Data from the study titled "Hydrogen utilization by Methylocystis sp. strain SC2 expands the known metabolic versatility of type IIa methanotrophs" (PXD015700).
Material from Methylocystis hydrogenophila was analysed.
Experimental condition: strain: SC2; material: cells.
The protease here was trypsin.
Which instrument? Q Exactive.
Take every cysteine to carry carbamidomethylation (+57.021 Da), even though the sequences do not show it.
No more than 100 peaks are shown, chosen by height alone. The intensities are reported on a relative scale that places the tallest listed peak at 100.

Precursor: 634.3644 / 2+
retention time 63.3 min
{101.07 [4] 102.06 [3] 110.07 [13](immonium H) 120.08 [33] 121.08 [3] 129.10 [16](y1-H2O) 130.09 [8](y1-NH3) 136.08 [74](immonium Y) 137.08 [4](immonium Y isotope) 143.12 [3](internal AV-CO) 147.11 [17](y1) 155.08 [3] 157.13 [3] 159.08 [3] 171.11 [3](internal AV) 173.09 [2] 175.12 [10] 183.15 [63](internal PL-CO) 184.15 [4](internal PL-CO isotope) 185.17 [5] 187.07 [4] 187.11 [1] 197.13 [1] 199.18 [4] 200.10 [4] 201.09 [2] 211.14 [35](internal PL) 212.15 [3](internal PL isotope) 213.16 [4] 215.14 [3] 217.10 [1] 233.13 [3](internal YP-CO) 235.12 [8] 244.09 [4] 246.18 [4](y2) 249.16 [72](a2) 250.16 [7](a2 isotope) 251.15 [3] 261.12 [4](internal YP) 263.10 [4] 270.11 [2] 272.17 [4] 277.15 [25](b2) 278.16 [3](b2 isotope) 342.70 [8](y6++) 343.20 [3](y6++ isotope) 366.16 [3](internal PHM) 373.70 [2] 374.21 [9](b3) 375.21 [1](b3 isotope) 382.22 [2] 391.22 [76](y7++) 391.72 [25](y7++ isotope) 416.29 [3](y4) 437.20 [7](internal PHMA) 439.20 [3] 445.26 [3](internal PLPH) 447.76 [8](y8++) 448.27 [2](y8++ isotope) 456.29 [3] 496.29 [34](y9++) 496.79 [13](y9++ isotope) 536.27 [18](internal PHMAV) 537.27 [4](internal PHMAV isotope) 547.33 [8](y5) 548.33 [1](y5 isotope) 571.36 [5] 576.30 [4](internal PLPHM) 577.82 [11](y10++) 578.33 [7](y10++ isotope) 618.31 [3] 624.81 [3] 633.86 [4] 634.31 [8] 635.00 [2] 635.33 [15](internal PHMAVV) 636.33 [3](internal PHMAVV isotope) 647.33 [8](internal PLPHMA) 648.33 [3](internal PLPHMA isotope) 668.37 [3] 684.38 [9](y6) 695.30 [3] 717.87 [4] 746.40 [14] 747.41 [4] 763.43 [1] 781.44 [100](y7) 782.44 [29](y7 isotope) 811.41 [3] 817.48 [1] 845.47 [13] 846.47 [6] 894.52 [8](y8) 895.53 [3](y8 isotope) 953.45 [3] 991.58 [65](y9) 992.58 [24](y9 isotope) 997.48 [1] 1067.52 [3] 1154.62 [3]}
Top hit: IYPLPHMAVVK
Estimated confidence: 99%
Modifications: none
Formula: C61H98N14O13S
Error: -1.3 ppm
Bond coverage: 9 of 10
Measured neutral mass: 1266.714 Da
Order not fixed by the main ion series: A8-V9